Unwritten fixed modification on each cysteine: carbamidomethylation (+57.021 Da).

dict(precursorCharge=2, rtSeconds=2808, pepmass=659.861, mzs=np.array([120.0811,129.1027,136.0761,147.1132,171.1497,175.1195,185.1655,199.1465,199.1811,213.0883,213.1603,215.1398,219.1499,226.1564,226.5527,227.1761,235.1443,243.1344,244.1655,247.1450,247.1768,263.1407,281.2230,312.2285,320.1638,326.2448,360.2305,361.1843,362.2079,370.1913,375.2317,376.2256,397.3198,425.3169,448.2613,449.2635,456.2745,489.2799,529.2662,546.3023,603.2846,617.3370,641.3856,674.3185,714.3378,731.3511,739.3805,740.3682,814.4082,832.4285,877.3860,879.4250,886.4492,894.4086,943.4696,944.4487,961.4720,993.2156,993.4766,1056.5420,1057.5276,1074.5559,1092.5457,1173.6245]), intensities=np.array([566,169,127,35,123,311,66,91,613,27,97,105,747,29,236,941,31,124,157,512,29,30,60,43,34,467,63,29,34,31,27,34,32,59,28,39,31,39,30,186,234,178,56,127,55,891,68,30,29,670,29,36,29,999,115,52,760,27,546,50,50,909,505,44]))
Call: IIVVYGAGGQADR (confidence 0.50) / LIVVYGAGGQADR (confidence 0.50)
Observed mass: 1317.707 Da
Fragment annotation for the first candidate: Y immonium at 136.0761, int VV-CO at 171.1497, y1 at 175.1195, int IV-CO at 185.1655, int VV at 199.1465, a2 at 199.1811, int IV at 213.1603, b2 at 227.1761, int VY-CO at 235.1443, int VY at 263.1407, int IVV at 312.2285, int VYG at 320.1638, b3 at 326.2448, y3 at 361.1843, int VVY at 362.2079, a4 at 397.3198, b4 at 425.3169, y6 at 603.2846, y7 at 674.3185, y8 at 731.3511, y9-NH3 at 877.3860, y9 at 894.4086, y10 at 993.4766, y11 at 1092.5457
Looks chimeric with: FVIETNAGNTVR (2+), giving b2 at 247.1450, b3 at 360.2305, y4 at 489.2799, y5 at 546.3023, y6 at 617.3370, y8 at 832.4285, y9 at 961.4720, y10 at 1074.5559, y11 at 1173.6245

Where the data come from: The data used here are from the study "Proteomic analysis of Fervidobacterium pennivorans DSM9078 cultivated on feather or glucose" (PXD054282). Species sampled: Fervidobacterium pennivorans DSM 9078. Recorded for this sample: strain: DSM 9078; genome: CP003260. The digest was prepared with trypsin. The mass spectrometer used for acquisition was Orbitrap Exploris 480.